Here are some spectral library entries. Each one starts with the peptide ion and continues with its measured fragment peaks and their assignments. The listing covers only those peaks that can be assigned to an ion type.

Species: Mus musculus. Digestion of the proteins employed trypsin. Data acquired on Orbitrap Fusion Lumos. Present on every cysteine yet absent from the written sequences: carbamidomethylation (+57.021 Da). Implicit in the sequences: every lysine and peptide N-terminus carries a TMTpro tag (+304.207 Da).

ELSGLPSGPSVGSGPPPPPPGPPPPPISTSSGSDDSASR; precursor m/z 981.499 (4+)
155.08; 69 internal-GP
157.10; 29 internal-VG
167.08; 48 internal-PS-H2O
167.12; 70 internal-PP-CO
175.12; 30 y1
185.09; 36 internal-PS
195.11; 94 internal-PP
224.10; 138 internal-PSG-H2O
242.11; 43 internal-PSG
252.14; 86 internal-GPP
349.19; 142 internal-GPPP
420.22; 107 y4
434.26; 96 b1
446.24; 130 internal-PPPPG
525.27; 24 internal-PSGPSV
535.25; 103 y5
543.29; 91 internal-PPPPPG
547.35; 86 b2
634.37; 100 b3
673.39; 40 b4-H2O
691.40; 484 b4
732.33; 156 y15^2
776.49; 227 a5
780.86; 124 y16^2
794.34; 51 y8
804.48; 1000 b5
829.39; 100 y17^2
877.92; 42 y18^2
881.37; 62 y9
968.39; 56 y10
988.57; 73 b7
1003.48; 159 y21^2
1003.98; 231 y21^2 isotope
1045.60; 108 b8
1052.00; 92 y22^2
1052.50; 147 y22^2 isotope
1069.45; 46 y11
1100.54; 22 y23^2
1156.46; 111 y12
1211.65; 32 b10-H2O
1366.62; 92 y14
1463.68; 116 y15
1560.72; 79 y16
Chance of being right: 0.99

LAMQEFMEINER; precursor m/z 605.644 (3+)
101.07; 255 imm. Q
102.06; 110 imm. E
104.05; 444 imm. M
120.08; 984 imm. F
175.12; 300 y1
305.22; 278 cleaved tag
390.31; 91 a1
418.21; 125 y3
418.30; 523 b1
489.34; 1000 b2
531.29; 283 y4
620.38; 543 b3
642.32; 83 y5-H2O
660.33; 432 y5
748.44; 232 b4
791.37; 404 y6
877.48; 123 b5
938.44; 163 y7
1067.49; 99 y8
Chance of being right: 0.99

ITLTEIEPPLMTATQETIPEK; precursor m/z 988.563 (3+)
230.11; 109 internal-TQ
305.21; 152 cleaved tag
308.20; 157 internal-PPL
418.30; 232 b1
451.32; 308 y1
519.34; 90 b2
580.36; 83 y2
632.43; 104 b3
677.42; 1000 y3
733.48; 164 b4
790.51; 127 y4
862.53; 365 b5
975.61; 309 b6
1104.66; 714 b7
Chance of being right: 0.99

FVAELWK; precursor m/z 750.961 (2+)
120.08; 48 imm. F
159.09; 113 imm. W
171.11; 42 internal-VA
201.09; 23 internal-AE
305.22; 378 cleaved tag
314.17; 38 internal-AEL
424.29; 432 a1
451.32; 580 y1
452.28; 1000 b1
523.36; 128 a2
551.35; 603 b2
594.40; 56 a3
622.39; 483 b3
637.40; 578 y2
861.53; 37 y4-H2O
864.52; 625 b5
879.53; 125 y4
950.56; 200 y5
1022.61; 79 a6
1049.63; 135 y6
1050.60; 120 b6
Chance of being right: 0.99

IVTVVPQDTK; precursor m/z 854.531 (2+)
101.07; 14 imm. Q
201.12; 16 internal-VT
226.12; 24 internal-PQ
305.22; 232 cleaved tag
341.15; 44 internal-PQD
390.31; 240 a1
418.30; 515 b1
442.20; 30 internal-PQDT
451.32; 149 y1
489.38; 40 a2
517.37; 307 b2
552.37; 271 y2
590.42; 19 a3
600.41; 121 b3-H2O
618.42; 459 b3
667.40; 147 y3
689.49; 103 a4
699.47; 233 b4-H2O
717.49; 487 b4
778.43; 23 y4-NH3
788.56; 44 a5
795.46; 56 y4
816.55; 412 b5
874.50; 64 y5-H2O
892.51; 1000 y5
991.58; 159 y6
1090.66; 32 y7
1156.70; 25 b8
1191.70; 40 y8
1290.77; 31 y9
Chance of being right: 0.99

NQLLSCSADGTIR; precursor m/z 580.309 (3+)
101.07; 213 imm. Q
158.09; 45 y1-NH3
175.12; 250 y1
244.09; 58 internal-ADG
305.22; 305 cleaved tag
419.26; 313 b1
446.27; 398 y4
547.32; 1000 b2
660.40; 459 b3
719.37; 210 y7
966.44; 221 y9
Chance of being right: 0.99